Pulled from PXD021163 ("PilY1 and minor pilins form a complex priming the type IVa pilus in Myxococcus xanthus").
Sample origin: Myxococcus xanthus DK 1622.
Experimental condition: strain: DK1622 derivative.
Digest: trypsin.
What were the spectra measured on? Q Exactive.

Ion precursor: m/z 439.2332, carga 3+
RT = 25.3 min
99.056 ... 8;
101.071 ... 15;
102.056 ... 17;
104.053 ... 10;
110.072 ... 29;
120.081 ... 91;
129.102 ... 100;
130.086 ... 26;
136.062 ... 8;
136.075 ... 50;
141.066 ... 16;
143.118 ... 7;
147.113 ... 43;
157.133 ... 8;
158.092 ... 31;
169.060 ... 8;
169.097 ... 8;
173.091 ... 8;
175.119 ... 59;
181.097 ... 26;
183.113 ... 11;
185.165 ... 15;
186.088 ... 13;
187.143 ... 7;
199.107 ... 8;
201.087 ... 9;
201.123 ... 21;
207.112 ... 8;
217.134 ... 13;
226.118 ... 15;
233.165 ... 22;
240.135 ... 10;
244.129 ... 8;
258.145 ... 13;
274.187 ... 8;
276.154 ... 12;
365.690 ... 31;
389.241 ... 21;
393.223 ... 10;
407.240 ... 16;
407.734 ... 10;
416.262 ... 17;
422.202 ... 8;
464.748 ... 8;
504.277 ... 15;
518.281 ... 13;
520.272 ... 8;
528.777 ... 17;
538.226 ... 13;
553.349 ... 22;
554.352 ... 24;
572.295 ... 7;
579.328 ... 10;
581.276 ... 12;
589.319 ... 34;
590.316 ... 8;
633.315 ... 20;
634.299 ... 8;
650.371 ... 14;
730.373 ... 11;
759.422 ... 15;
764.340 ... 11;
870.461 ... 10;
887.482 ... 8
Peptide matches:
1. NADKQGLAELEK 99%
Mods: none
Elemental formula: C55H94N16O21
Calculated monoisotopic mass: 1314.6779 Da
Error: -0.1 ppm
Share of listed intensity explained: 33%
Bond coverage: 8 of 11
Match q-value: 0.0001
Protein: Dihydrolipoyllysine-residue succinyltransferase component of 2-oxoglutarate dehydrogenase complex (sucB, Q1CZK2)
Location: 279-290
Organism: Myxococcus xanthus
Precursor neutral mass: 1314.678 Da
Order taken from the database: N1-A2, D3-K4, G6-L7
Fragment assignments: Imm-Q = 101.071, Imm-E = 102.056, y1-18 = 129.102, y1-17 = 130.086, y1 = 147.113, a2 = 158.092, b2-17 = 169.060, b2 = 186.088, y2-18 = 258.145, y2 = 276.154, y3 = 389.241, y4 = 518.281, y5-17 = 572.295, y5 = 589.319, y7 = 759.422, y8-17 = 870.461, y8 = 887.482